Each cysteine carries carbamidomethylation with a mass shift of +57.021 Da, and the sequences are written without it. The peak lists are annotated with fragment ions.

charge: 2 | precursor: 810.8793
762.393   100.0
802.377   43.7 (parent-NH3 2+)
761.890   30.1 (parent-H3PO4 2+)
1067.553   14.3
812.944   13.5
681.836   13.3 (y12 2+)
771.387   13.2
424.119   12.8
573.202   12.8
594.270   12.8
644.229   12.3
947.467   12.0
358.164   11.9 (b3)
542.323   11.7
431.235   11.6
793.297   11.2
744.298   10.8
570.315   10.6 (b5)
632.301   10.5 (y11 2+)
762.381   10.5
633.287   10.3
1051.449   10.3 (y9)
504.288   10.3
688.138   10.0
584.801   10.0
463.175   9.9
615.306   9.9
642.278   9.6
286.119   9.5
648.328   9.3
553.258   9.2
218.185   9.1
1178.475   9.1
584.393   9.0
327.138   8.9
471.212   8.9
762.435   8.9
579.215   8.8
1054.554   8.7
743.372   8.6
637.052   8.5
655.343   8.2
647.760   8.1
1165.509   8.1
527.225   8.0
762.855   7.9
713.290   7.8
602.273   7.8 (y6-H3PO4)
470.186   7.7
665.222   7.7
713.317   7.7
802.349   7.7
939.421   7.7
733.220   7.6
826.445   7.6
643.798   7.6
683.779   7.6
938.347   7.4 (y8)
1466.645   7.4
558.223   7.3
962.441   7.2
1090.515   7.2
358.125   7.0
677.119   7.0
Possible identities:
#1 EEVVLLTHGDS(ph)VDK [leaning]
#2 EEVVLLT(ph)HGDSVDK [doubtful]
Too few site-determining ions to place the modification firmly.
Protein match: GMP synthase [glutamine-hydrolyzing] (GMPS, P49915)
Neutral mass: 1619.744 Da

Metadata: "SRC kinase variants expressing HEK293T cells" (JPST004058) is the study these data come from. The sample was sourced from Homo sapiens. Sample details: strain: HEK293T; material: cell lysate; extract: TiO2 phosphopeptide enrichment. The protein sample was treated with trypsin for digestion.